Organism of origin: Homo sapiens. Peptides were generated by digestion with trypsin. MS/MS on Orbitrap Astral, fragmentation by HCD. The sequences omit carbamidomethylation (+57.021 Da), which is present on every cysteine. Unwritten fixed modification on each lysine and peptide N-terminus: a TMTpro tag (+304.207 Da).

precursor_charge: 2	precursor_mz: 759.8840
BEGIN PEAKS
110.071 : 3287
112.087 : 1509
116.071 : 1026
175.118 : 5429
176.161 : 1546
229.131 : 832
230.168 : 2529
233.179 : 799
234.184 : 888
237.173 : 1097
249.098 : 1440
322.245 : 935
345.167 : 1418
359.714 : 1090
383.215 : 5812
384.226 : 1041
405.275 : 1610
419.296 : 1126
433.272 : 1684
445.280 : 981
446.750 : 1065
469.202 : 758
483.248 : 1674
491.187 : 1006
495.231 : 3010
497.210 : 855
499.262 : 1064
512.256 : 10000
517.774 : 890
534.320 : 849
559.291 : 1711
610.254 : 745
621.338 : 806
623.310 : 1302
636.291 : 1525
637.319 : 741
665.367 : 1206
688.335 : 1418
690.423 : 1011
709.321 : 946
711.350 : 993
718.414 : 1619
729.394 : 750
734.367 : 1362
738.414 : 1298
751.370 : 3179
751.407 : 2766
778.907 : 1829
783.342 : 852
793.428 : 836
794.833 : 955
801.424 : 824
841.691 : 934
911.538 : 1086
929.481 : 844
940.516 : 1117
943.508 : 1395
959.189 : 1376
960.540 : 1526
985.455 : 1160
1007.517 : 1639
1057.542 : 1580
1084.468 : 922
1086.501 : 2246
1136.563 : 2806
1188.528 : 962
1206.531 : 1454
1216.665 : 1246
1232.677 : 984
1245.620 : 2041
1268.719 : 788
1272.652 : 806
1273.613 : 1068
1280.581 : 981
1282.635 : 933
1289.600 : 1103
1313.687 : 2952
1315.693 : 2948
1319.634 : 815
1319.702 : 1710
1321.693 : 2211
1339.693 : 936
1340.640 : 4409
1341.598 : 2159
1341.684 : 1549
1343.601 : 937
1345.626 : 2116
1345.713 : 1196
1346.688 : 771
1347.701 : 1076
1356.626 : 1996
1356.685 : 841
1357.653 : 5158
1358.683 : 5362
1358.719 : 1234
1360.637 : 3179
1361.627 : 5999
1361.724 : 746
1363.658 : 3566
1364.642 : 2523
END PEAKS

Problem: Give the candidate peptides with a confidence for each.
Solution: QTMQVDEHAR
Est. probability: 0.99
Close rivals: none found

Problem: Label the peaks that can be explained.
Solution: y1 175.118, y3 383.215, y4 512.256, y8 985.455, y9 1086.501, b1 433.272, b2 534.320, b3 665.367, b4 793.428, b6 1007.517, b7 1136.563, b8 1273.613, b8++ 637.319, y2-NH3 229.131, y4-NH3 495.231, y5-NH3 610.254, y6-NH3 709.321, a1 405.275, a8 1245.620, prec-NH3++ 751.370, immonium H 110.071, immonium R-NH3 112.087